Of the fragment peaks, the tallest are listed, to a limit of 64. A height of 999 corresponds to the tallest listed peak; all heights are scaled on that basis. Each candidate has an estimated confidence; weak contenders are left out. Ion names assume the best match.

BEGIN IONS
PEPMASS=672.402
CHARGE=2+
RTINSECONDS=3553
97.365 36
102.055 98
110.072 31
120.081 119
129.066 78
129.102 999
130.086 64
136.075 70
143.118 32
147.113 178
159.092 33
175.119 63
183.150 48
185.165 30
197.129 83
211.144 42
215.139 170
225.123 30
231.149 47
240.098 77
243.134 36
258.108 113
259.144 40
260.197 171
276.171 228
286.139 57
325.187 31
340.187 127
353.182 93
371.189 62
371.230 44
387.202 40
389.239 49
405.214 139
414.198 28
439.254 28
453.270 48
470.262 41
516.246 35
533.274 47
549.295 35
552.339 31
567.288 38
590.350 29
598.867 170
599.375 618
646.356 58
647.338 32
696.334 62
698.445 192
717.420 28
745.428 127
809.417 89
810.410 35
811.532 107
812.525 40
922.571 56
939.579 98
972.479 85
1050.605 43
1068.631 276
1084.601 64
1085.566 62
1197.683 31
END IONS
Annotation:
102.055	E immonium
120.081	F immonium
129.102	y1-H2O
130.086	y1-NH3
147.113	y1
183.150	PI-CO internal
197.129	VP internal
211.144	PI internal
215.139	IE-CO internal
225.123	IE-H2O internal
240.098	EQ-H2O internal
243.134	IE internal
258.108	EQ internal
259.144	b2-NH3
260.197	y2
276.171	b2
340.187	PIE internal
353.182	EQI-H2O internal
371.189	EQI internal
371.230	y3-H2O
387.202	b3-H2O
389.239	y3
405.214	b3
439.254	VPIE internal
453.270	PIEI internal
470.262	EQIV internal
516.246	b4-NH3
533.274	b4
598.867	y10^2
599.375	y5
646.356	b5
698.445	y6
745.428	b6
811.532	y7
922.571	y8-NH3
939.579	y8
1068.631	y9
1084.601	b9
1197.683	b10
Proposed peptides:
1. FKEQIVPIEIK (confidence 99%)
Mods: none
Chemical formula: C64H106N14O17
Matched intensity: 82%
Order taken from the database: P7-I8

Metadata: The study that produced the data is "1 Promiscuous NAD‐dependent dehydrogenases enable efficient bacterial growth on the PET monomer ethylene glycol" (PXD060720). The sample is from Paracoccus denitrificans SD1. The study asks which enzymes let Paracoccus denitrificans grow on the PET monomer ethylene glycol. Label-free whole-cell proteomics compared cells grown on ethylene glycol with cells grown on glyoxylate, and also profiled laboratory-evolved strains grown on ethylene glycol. Sample conditions: material: cells. The enzyme used for digestion was trypsin. MS instrument: Orbitrap Exploris 480 | fragmentation: HCD.